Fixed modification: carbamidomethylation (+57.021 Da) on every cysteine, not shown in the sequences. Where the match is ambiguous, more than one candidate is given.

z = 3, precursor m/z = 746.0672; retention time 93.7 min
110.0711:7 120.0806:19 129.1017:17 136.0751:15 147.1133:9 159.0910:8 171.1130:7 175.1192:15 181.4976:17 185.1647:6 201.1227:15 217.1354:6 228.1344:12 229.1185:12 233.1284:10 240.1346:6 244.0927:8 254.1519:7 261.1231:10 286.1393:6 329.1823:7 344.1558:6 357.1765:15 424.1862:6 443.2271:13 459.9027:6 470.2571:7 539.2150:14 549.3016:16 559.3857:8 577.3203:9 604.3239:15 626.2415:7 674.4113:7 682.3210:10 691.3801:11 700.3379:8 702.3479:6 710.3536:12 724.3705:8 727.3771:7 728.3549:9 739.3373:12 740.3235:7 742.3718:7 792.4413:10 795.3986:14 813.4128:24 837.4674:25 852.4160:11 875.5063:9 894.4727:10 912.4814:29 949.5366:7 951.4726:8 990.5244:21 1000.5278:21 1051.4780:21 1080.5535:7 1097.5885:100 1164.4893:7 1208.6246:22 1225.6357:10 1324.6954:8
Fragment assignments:
* 147.1133 = y1
* 559.3857 = y5
* 674.4113 = y6
* 837.4674 = y7
* 1000.5278 = y8
* 1097.5885 = y9
* 549.3016 = y9(2+)
* 1225.6357 = y10
* 1324.6954 = y11
* 229.1185 = b2
* 286.1393 = b3
* 357.1765 = b4
* 470.2571 = b5
* 742.3718 = b9
* 813.4128 = b10
* 912.4814 = b11
* 129.1017 = y1-18
* 1080.5535 = y9-17
* 1208.6246 = y10-17
* 604.3239 = y10-18(2+)
* 724.3705 = b9-18
* 795.3986 = b10-18
* 894.4727 = b11-18
* 201.1227 = a2
* 329.1823 = a4
* 171.1130 = int. IG
* 228.1344 = int. VQ
* 233.1284 = int. PY-28
* 244.0927 = int. DGA
* 261.1231 = int. PY
* 424.1862 = int. PYY
* 539.2150 = int. PYYD
* 626.2415 = int. PYYDS
* 136.0751 = immonium Y
Putative IDs: {"LDGAIGASGAVVQPYYDSLLVK": "99%"}
PTMs: none
Formula: C102H162N24O32
Calculated mass: 2235.1787 Da
Error: +0.5 ppm
Matched intensity: 63%
Cleavages seen: 14 of 21
Neutral mass: 2235.180 Da
Order not fixed by the main ion series: L1-D2, G6-G9, S18-V21
Apparently also in the isolation window: KFFAESPEDPVDALTTGVWK (3+, m/z 746.37): y6 691.3801, b6 710.3536, y9 990.5244, b9 1051.4780

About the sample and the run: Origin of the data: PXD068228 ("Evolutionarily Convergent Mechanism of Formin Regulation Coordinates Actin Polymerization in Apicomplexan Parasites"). This one is from Toxoplasma gondii ME49. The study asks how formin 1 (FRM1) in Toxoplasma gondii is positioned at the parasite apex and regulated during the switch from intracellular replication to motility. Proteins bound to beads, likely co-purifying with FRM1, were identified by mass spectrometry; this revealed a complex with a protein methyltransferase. Conditions of this sample: strain: ME49; extract: in-gel tryptic digest. The protease used was trypsin. Instrument for these spectra: Orbitrap Eclipse.